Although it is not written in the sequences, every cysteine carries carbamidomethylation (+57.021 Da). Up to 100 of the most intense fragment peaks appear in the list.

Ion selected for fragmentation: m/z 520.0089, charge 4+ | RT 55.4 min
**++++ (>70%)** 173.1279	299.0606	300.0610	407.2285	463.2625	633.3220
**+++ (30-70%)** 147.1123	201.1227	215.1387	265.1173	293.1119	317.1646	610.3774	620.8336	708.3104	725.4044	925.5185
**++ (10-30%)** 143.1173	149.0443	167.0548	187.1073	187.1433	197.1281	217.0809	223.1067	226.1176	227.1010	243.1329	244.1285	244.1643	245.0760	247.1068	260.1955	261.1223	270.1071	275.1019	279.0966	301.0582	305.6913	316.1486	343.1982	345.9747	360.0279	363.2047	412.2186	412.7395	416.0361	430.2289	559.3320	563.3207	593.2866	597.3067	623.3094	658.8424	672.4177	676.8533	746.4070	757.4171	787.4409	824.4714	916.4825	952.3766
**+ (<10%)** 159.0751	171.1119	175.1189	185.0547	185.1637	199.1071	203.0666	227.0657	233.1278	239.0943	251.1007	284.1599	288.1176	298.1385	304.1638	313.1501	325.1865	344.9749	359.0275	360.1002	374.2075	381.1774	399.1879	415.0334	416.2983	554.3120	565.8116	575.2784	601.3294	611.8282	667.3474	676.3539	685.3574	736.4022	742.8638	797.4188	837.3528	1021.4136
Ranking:
- KDVSYDEDSITVDGHRIK	firm, 99%
Mods: none; Calculated monoisotopic mass: 2076.0124 Da; Precursor error: -2.8 ppm; Bond coverage: 14 of 17; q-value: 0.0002
Annotation: y1 147.1123 | b2-H2O 226.1176 | b2-NH3 227.1010 | b2 244.1285 | y2 260.1955 | DSI-H2O internal 298.1385 | y5++ 305.6913 | DSI internal 316.1486 | b3-H2O 325.1865 | b3 343.1982 | DED internal 360.1002 | y6++ 363.2047 | b4-H2O 412.2186 | y7++ 412.7395 | y3 416.2983 | b4 430.2289 | y8++ 463.2625 | y10-H2O++ 554.3120 | y10++ 563.3207 | b5-H2O 575.2784 | b5 593.2866 | y5 610.3774 | y11-H2O++ 611.8282 | y11++ 620.8336 | y12-H2O++ 676.3539 | y12-H2O++ iso1 676.8533 | y12++ 685.3574 | b6 708.3104 | y6 725.4044 | y13++ 742.8638 | y7 824.4714 | b7 837.3528 | y8 925.5185 | b8 952.3766 | b9-H2O 1021.4136

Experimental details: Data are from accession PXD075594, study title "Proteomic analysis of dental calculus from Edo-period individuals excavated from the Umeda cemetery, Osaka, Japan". Recorded for this sample: organism: Homo sapiens; material: dental calculus (archaeological). The protein sample was treated with trypsin for digestion. Fragmentation was carried out by HCD, with Q Exactive Plus as the instrument.